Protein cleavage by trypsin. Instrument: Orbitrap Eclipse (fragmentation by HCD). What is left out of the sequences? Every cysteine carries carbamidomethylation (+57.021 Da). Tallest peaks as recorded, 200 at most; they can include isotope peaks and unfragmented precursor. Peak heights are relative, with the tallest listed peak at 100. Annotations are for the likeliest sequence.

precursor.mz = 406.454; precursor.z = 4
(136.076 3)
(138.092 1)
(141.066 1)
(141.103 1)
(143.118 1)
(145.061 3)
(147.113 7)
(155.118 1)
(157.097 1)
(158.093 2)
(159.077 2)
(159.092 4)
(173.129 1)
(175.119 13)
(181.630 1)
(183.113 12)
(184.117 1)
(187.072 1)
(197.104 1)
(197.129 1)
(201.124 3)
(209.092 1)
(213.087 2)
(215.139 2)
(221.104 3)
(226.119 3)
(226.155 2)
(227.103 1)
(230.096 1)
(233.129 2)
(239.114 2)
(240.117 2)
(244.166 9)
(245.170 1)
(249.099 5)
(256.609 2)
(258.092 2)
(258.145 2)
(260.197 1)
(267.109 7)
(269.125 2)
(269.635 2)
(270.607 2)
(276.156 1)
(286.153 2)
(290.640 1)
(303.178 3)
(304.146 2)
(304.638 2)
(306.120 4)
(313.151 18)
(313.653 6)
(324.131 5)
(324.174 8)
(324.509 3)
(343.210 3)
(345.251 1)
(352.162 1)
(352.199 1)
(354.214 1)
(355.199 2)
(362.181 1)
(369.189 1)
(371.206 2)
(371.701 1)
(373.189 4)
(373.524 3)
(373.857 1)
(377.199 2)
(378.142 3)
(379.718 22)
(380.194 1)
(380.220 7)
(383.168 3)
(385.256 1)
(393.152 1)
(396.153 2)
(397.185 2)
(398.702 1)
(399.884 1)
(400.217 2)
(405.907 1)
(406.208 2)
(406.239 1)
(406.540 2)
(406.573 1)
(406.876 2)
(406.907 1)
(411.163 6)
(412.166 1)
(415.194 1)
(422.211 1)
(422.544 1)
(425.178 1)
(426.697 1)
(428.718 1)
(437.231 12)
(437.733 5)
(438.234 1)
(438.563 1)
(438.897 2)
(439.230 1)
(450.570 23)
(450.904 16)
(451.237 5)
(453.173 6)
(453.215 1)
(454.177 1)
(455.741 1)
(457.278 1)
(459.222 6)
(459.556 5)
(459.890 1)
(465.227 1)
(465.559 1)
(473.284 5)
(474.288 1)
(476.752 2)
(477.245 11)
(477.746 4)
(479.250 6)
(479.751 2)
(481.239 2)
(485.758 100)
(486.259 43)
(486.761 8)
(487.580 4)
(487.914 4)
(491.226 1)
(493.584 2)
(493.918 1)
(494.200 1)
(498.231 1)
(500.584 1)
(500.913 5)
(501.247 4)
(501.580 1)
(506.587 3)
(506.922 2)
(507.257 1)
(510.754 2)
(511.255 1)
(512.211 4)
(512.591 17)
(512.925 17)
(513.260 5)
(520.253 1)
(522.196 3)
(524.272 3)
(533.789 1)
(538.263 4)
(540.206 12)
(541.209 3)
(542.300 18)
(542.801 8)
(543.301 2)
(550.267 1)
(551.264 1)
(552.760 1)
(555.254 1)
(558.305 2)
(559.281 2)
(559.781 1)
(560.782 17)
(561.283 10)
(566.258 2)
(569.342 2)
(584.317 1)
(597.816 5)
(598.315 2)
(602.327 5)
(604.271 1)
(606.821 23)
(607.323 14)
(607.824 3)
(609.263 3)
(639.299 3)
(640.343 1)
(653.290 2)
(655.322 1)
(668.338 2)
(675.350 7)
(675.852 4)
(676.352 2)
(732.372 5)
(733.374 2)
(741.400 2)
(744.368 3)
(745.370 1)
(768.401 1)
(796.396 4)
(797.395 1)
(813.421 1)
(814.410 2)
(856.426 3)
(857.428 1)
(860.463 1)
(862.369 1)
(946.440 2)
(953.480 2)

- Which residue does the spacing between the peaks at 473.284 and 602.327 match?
  Gap of 129.043 observed, consistent with residue mass 129.043 for glutamate (E).

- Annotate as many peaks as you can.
  175.119 [y1], 303.178 [y2], 473.284 [y4], 602.327 [y5], 379.718 [y6++], 437.231 [y7++], 485.758 [y8++], 324.174 [y8+++], 542.300 [y9++], 606.821 [y10++], 675.350 [y11++], 450.570 [y11+++], 493.584 [y12+++], 512.591 [y13+++], 145.061 [b2], 411.163 [b4], 540.206 [b5], 270.607 [b5++], 653.290 [b6], 604.271 [b11++], 158.093 [y1-NH3], 286.153 [y2-NH3], 584.317 [y5-H2O], 741.400 [y6-NH3], 371.206 [y6-NH3++], 856.426 [y7-NH3], 428.718 [y7-NH3++], 953.480 [y8-NH3], 476.752 [y8-H2O++], 477.245 [y8-NH3++], 533.789 [y9-NH3++], 597.816 [y10-H2O++], 393.152 [b4-H2O], 522.196 [b5-H2O], 383.168 [a4], 512.211 [a5], 159.077 [internal GE-CO], 187.072 [internal GE], 213.087 [internal PD], 239.114 [internal EH-CO], 249.099 [internal EH-H2O], 267.109 [internal EH], 306.120 [internal GEH-H2O], 324.131 [internal GEH], 362.181 [internal HEI-H2O], 369.189 [internal PDR], 378.142 [internal EHE-H2O], 380.194 [internal HEI], 396.153 [internal EHE], 453.173 [internal GEHE], 498.231 [internal PDRE], 555.254 [internal PDREG], 668.338 [internal PDREGL], 324.509 [y8+++ isotope], 380.220 [y6++ isotope], 412.166 [b4 isotope], 437.733 [y7++ isotope], 438.234 [y7++ 2nd isotope], 450.904 [y11+++ isotope], 451.237 [y11+++ 2nd isotope], 454.177 [internal GEHE isotope], 474.288 [y4 isotope], 477.746 [y8-NH3++ isotope], 486.259 [y8++ isotope], 486.761 [y8++ 2nd isotope], 493.918 [y12+++ isotope], 512.925 [y13+++ isotope], 513.260 [y13+++ 2nd isotope], 541.209 [b5 isotope], 542.801 [y9++ isotope], 543.301 [y9++ 2nd isotope], 598.315 [y10-H2O++ isotope], 607.323 [y10++ isotope], 607.824 [y10++ 2nd isotope], 675.852 [y11++ isotope], 676.352 [y11++ 2nd isotope], 857.428 [y7-NH3 isotope]

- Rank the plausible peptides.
  1) SGEHEIPDREGLQR, probability 99%

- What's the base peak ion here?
  The identity of the m/z 485.758 peak is y8++: the last 8 residues (PDREGLQR), charge 2+.

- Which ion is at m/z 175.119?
  The peak at m/z 175.119 belongs to y1, i.e. the last residue (R), charge 1+.